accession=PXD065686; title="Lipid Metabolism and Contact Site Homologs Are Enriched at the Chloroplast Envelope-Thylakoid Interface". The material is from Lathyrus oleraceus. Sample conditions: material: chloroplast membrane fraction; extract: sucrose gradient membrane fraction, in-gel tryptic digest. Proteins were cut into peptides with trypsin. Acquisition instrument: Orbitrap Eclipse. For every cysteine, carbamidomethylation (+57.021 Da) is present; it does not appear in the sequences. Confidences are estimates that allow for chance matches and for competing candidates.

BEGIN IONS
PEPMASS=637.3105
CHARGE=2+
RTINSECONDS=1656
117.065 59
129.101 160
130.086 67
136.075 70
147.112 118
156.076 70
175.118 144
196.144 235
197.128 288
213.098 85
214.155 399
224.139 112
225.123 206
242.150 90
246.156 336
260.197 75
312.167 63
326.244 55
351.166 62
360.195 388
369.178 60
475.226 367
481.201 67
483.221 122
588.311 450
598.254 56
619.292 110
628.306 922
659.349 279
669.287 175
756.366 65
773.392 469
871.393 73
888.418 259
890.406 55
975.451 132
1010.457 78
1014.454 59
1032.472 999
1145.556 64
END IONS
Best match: QLGSDNALN(deam)NAR [70%]; else QLGSDNALNN(deam)AR [25%]
The doubt is over which residue is modified.
Measured neutral mass: 1272.606 Da
Peaks accounted for for the leading candidate:
| m/z | ion |
|---|---|
| 175.118 | y1 |
| 214.155 | a2 |
| 224.139 | b2-H2O |
| 225.123 | b2-NH3 |
| 242.150 | b2 |
| 246.156 | y2 |
| 360.195 | y3 |
| 369.178 | b4-NH3 |
| 475.226 | y4 |
| 483.221 | b5-H2O |
| 588.311 | y5 |
| 628.306 | parent-H2O²⁺ |
| 659.349 | y6 |
| 669.287 | b7-NH3 |
| 756.366 | y7-NH3 |
| 773.392 | y7 |
| 871.393 | y8-NH3 |
| 888.418 | y8 |
| 975.451 | y9 |
| 1010.457 | b10-H2O |
| 1014.454 | y10-H2O |
| 1032.472 | y10 |
| 1145.556 | y11 |